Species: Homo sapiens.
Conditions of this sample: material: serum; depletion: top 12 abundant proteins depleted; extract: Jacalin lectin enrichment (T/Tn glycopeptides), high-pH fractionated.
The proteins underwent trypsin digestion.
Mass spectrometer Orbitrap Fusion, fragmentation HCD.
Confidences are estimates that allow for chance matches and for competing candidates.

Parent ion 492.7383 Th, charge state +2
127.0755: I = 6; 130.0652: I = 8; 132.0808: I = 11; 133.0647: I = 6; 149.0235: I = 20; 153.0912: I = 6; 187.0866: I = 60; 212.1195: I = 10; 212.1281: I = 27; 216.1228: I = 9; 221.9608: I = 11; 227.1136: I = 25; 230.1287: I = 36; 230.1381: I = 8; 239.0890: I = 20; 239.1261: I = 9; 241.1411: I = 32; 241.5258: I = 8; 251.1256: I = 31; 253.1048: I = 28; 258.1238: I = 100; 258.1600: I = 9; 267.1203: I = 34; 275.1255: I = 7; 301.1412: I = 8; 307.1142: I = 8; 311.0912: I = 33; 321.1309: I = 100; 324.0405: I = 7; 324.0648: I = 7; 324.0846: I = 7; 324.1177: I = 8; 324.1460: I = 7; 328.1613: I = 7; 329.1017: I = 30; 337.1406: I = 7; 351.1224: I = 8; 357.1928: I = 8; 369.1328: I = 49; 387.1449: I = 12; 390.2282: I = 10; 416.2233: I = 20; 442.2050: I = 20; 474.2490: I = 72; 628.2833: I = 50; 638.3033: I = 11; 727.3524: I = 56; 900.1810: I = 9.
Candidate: AWVWNTHA
Reliability: secure, 99%
Runners-up: none found
Modified residues: none | Mass error: +0.7 ppm | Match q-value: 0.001 | From protein: Ran-specific GTPase-activating protein (RANBP1, P43487) | Neutral mass: 983.462 Da | Termini: one end was not made by the enzyme
Interpreted peaks:
y2 227.1136
a2 230.1287
b2 258.1238
y3 328.1613
b3 357.1928
y4 442.2050
y5 628.2833
y6 727.3524